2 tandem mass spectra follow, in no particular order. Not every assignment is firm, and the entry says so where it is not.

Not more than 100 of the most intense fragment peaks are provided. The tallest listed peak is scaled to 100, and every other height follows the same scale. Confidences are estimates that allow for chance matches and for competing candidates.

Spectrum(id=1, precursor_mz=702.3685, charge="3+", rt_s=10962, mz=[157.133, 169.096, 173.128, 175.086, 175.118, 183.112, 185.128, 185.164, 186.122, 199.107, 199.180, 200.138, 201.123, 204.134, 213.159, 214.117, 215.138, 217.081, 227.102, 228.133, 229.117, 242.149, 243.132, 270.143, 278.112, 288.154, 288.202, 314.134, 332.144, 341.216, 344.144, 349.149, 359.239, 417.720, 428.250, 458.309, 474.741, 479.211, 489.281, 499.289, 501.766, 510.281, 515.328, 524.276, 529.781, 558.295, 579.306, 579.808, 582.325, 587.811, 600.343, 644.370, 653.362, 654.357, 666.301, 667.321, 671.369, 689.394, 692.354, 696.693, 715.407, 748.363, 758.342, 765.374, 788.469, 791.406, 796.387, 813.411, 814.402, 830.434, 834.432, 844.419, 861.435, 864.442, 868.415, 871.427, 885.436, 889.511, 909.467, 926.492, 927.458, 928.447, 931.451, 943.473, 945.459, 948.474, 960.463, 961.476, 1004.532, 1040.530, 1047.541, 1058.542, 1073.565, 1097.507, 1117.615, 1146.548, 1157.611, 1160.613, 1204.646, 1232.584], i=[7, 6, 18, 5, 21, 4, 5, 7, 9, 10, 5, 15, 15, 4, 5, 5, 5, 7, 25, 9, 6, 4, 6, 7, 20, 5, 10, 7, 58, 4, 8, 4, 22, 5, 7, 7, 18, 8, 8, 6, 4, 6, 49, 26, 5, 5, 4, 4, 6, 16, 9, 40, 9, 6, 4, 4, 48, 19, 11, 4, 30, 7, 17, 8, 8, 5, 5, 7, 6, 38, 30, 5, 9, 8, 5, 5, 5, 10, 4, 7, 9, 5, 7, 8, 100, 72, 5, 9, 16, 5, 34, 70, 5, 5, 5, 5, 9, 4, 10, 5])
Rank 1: K(cam)EIATAYNVLDDAEGVALR
Reliability: toss-up, 50%
Runners-up: (cam)-KEIATAYNVLDDAEGVALR (long shot, 35%)
Fragment assignments, assuming the first: 157.133 is internal-IA-CO, 175.118 is y1, 185.128 is internal-IA, 185.164 is internal-VL-CO, 186.122 is internal-NV-CO, 201.123 is internal-LD-CO, 213.159 is internal-VL, 214.117 is internal-NV, 215.138 is internal-EI-CO, 228.133 is internal-GVA, 229.117 is internal-LD, 243.132 is internal-EI, 278.112 is internal-YN, 288.202 is y2, 341.216 is internal-GVAL, 344.144 is internal-LDD, 349.149 is internal-AYN, 359.239 is y3, 417.720 is b7^2, 428.250 is b3, 458.309 is y4, 474.741 is b8^2, 499.289 is b4, 515.328 is y5, 524.276 is b9^2, 579.306 is y11^2, 579.808 is y11^2 isotope, 582.325 is b5-H2O, 644.370 is y6, 653.362 is b6-H2O, 671.369 is b6, 696.693 is p-NH3^3, 715.407 is y7, 813.411 is y8-NH3, 830.434 is y8, 834.432 is b7, 927.458 is y9-H2O, 931.451 is b8-NH3, 945.459 is y9, 948.474 is b8, 1040.530 is y10-H2O, 1047.541 is b9, 1058.542 is y10, 1157.611 is y11

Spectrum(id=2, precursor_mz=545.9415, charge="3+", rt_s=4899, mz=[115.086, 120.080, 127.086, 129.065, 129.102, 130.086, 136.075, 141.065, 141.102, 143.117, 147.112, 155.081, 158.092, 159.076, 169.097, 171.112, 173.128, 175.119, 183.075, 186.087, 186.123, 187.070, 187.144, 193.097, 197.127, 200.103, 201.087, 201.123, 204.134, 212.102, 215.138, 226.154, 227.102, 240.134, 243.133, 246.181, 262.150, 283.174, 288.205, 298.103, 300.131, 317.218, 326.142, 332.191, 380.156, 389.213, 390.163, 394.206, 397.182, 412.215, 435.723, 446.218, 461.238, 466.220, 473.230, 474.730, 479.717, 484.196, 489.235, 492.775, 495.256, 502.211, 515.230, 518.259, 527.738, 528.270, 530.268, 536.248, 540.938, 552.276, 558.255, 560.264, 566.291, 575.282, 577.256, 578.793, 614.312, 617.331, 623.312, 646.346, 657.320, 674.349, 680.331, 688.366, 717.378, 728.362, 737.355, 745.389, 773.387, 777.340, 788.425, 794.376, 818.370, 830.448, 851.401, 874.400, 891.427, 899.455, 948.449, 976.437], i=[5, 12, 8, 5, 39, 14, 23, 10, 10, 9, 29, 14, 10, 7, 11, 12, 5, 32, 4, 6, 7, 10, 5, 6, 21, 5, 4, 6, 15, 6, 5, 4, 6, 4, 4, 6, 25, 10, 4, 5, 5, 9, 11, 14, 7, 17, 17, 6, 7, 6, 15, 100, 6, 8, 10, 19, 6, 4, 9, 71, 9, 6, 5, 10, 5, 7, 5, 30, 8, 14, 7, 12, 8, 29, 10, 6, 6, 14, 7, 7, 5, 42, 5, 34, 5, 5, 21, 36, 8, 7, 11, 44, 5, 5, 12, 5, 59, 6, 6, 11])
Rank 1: (cam)-KPEYVAPGGNAYGQK
Reliability: toss-up, 50%
Runners-up: K(cam)PEYVAPGGNAYGQK (long shot, 35%); something unlisted (long shot, 15%)
Fragment assignments, assuming the first: 129.102 is y1-H2O, 130.086 is y1-NH3, 136.075 is imm(Y), 147.112 is y1, 186.123 is b1, 212.102 is internal-PGG, 283.174 is b2, 300.131 is internal-GGNA, 326.142 is internal-PGGN, 332.191 is y3, 390.163 is internal-PEY, 394.206 is b3-H2O, 397.182 is internal-PGGNA, 412.215 is b3, 446.218 is y9^2, 489.235 is internal-PEYV, 495.256 is y4, 558.255 is b4-NH3, 566.291 is y5, 575.282 is b4, 657.320 is b5-NH3, 674.349 is b5, 680.331 is y6, 728.362 is b6-NH3, 737.355 is y7, 745.389 is b6, 794.376 is y8, 874.400 is y9-NH3, 891.427 is y9, 899.455 is b8

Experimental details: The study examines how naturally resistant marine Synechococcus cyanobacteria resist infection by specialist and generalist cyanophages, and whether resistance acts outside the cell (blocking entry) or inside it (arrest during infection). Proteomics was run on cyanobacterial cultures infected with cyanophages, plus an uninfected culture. The sample: organism: Synechococcus; treatment: cyanophage infection. The digest was prepared with trypsin. Peptides were fragmented with HCD and the spectra were recorded on Q Exactive.